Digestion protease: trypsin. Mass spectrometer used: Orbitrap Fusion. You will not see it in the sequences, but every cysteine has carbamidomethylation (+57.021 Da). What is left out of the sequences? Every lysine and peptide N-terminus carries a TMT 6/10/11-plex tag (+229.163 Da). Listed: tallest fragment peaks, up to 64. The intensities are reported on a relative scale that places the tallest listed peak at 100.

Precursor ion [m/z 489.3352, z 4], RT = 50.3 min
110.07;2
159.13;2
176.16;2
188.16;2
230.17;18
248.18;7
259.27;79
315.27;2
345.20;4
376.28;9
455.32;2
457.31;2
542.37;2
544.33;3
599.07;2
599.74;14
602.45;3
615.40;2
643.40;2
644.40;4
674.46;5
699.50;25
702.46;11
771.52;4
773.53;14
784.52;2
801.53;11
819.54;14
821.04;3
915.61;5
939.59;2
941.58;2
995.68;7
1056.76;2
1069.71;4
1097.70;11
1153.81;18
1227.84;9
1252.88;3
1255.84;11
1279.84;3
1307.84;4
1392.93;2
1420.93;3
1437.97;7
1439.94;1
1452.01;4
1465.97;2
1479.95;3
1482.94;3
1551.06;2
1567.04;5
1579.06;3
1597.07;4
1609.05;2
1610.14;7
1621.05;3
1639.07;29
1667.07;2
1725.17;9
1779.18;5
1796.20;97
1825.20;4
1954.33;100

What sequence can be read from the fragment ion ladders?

Precursor m/z 489.3352 at 4+ works out to 1953.312 Da neutral mass.

y ions in order from the C-terminus, measured from water plus a proton (19.018):
y1 376.28: +357.26 = K(+229.16)
y3 602.45: +226.17 = maybe L/I + L/I
y4 699.50: +97.05 = P
y5 1056.76: +357.26 = K(+229.16)
y6 1153.81: +97.05 = P
y7 1252.88: +99.07 = V
y8 1610.14: +357.26 = K(+229.16)
Gap between the last y ion and the whole peptide (MH+): 344.18 = D with the terminal +229.16

b series, N-terminal end first, starting from the mass of a proton (1.007):
b1 345.20: +344.19 = D with the terminal +229.16
b2 702.46: +357.26 = K(+229.16)
b3 801.53: +99.07 = V
b5 1255.84: +454.31 = a gap, perhaps K(+229.16) + P
b7 1465.97: +210.13 = a gap, perhaps L/I + P
b8 1579.06: +113.09 = L/I
Gap between the last b ion and the whole peptide (MH+, less water): 357.25 = K(+229.16)

From b 1465.97, y 602.45 and the neutral mass: 113.09 = L/I

Calculated mass 1953.316 Da; matched peptide DKVPKPLLK. The mass differences alone cannot distinguish L from I.

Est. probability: 99%
Fragment annotation: 230.17 whole tag | 345.20 b1 | 376.28 y1 | 602.45 y3 | 674.46 a2 | 699.50 y4 | 702.46 b2 | 773.53 a3 | 801.53 b3 | 1056.76 y5 | 1153.81 y6 | 1227.84 a5 | 1252.88 y7 | 1255.84 b5 | 1465.97 b7 | 1551.06 a8 | 1579.06 b8 | 1610.14 y8 | 1954.33 precursor